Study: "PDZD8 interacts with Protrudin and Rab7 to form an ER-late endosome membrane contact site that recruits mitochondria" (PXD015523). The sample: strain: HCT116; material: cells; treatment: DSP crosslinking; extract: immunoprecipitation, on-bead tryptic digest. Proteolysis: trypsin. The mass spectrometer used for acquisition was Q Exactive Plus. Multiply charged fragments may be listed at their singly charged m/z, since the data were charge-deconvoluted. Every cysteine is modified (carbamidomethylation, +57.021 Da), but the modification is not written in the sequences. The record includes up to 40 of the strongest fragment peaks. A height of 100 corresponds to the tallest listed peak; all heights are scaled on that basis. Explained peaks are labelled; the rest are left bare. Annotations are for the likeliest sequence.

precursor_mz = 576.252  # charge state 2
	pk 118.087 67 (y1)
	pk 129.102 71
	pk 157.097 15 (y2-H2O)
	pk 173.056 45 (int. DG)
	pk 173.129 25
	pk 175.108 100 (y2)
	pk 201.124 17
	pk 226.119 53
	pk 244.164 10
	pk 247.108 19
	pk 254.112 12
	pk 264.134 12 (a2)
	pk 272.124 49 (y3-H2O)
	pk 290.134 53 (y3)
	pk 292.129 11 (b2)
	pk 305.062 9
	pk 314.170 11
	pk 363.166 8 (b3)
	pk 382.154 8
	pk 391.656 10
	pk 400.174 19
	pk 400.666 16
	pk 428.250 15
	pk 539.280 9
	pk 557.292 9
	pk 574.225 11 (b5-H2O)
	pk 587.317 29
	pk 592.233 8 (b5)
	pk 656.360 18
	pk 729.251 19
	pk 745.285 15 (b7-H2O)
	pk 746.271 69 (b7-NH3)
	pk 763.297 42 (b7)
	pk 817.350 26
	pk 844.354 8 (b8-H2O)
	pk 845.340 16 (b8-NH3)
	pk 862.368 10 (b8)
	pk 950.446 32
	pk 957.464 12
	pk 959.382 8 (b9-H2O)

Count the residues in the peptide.
The peptide has 11 residues.

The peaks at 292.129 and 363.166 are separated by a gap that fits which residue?
It works out to 71.037, which fits alanine (A) (residue mass 71.037).

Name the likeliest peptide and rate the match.
1) QYANDNGVDGV	very high

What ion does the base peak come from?
Ion y2 is the peak at m/z 175.108: the last 2 residues (GV), charge 1+.

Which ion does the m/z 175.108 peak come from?
mz=175.108; ion=y2; description=the last 2 residues (GV), charge 1+